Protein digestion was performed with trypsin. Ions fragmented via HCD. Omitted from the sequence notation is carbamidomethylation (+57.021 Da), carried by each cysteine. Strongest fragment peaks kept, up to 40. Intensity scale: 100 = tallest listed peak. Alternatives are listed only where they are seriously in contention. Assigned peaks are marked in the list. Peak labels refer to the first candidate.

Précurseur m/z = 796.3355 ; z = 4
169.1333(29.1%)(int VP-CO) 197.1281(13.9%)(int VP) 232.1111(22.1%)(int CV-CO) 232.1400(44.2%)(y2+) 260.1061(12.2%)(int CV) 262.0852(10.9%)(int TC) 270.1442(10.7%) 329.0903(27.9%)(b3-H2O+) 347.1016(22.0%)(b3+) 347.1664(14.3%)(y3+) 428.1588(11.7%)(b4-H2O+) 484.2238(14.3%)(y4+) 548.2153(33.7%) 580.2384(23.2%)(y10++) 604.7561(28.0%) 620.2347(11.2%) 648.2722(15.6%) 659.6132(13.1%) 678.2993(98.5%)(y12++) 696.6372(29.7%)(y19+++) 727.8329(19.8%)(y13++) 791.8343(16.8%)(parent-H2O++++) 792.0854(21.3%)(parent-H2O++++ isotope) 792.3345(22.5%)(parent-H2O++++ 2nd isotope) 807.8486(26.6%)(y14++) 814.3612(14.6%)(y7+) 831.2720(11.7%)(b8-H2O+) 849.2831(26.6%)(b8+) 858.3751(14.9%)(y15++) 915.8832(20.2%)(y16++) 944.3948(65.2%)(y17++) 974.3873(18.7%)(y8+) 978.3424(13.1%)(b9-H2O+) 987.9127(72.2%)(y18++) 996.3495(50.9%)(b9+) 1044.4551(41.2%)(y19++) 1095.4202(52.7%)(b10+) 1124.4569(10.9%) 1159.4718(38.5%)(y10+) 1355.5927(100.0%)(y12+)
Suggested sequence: EGCVCDAGFVLSGDTCVPVGQCGCLHDGR
Reliability: 0.99
Alternative assignments: -
PTMs: only the fixed ones
Share of listed intensity explained: 89%
Cleavages seen: 17 of 28
Observed mass: 3181.313 Da
Order not shown by the fragments: E1-C3, V4-G8, P18-V19, G20-Q21, G23-L25, G28-R29